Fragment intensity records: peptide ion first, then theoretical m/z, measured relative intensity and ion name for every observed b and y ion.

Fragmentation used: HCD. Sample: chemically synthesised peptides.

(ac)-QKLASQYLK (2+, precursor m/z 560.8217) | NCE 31
147.113	21	y1
260.197	14	y2
299.171	8	b2
412.255	30	b3
423.260	12	y3
431.227	1	b7²⁺
475.787	100	y8²⁺
483.293	10	b4
551.319	5	y4
570.325	1	b5
638.351	31	y5
698.383	6	b6
709.388	96	y6
822.472	95	y7
861.446	4	b7
950.567	48	y8
974.531	2	b8

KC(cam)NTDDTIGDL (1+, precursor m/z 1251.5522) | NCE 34
247.129	3	y2
289.133	25	b2
403.176	18	b3
417.234	3	y4
504.223	19	b4
619.250	93	b5
734.277	100	b6
835.325	50	b7
948.409	66	b8
1005.431	12	b9
1120.458	55	b10

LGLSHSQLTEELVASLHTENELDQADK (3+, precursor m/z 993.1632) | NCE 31
147.113	26	y1
262.140	26	y2
333.177	17	y3
461.235	22	y4
508.288	26	b5
598.301	61	b11²⁺
650.294	61	y11²⁺
654.843	70	b12²⁺
689.346	26	y6
723.378	26	b7
836.462	22	b8
932.432	26	y8
1061.475	52	y9
1128.056	26	y20²⁺
1162.522	78	y10
1192.085	22	y21²⁺
1195.595	91	b11
1235.601	57	y22²⁺
1259.127	22	b23²⁺
1299.581	100	y11
1308.679	22	b12
1347.646	22	y24²⁺
1407.748	22	b13
1499.697	57	y13

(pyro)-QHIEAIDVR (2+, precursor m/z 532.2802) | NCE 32
175.119	8	y1
249.098	100	b2
274.187	27	y2
362.182	26	b3
389.214	13	y3
476.764	2	y8²⁺
491.225	19	b4
502.298	15	y4
562.262	13	b5
573.336	31	y5
675.346	2	b6
702.378	51	y6
790.373	3	b7
815.462	29	y7

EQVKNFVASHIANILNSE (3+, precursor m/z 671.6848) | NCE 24
148.060	27	y1
235.092	93	y2
258.108	4	b2
349.135	34	y3
357.177	3	b3
423.229	1	b7²⁺
462.219	8	y4
570.793	4	b10²⁺
575.304	2	y5
627.336	7	b11²⁺
662.854	10	b12²⁺
719.875	39	b13²⁺
746.383	1	b6
776.418	100	b14²⁺
832.960	75	b15²⁺
845.452	2	b7
873.468	1	y8
889.981	69	b16²⁺
916.489	1	b8
933.497	12	b17²⁺

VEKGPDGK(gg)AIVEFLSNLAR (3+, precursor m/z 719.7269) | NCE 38
175.119	24	y1
229.118	30	b2
246.156	6	y2
359.240	4	y3
414.235	4	b4
473.283	13	y4
498.759	5	b9²⁺
555.301	4	b10²⁺
560.315	75	y5
626.314	13	b6
673.399	66	y6
683.336	4	b7
820.468	86	y7
925.474	9	b8
949.510	100	y8
965.031	4	y17²⁺
996.511	19	b9
1048.579	85	y9
1109.595	14	b10
1161.663	20	y10
1232.700	16	y11

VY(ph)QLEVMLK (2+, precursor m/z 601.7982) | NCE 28
147.113	41	y1
260.197	32	y2
343.105	100	b2
391.237	36	y3
471.164	63	b3
490.306	29	y4
584.248	20	b4
619.348	46	y5
713.291	26	b5
732.432	56	y6
812.359	24	b6
860.491	75	y7
943.399	14	b7
1103.521	87	y8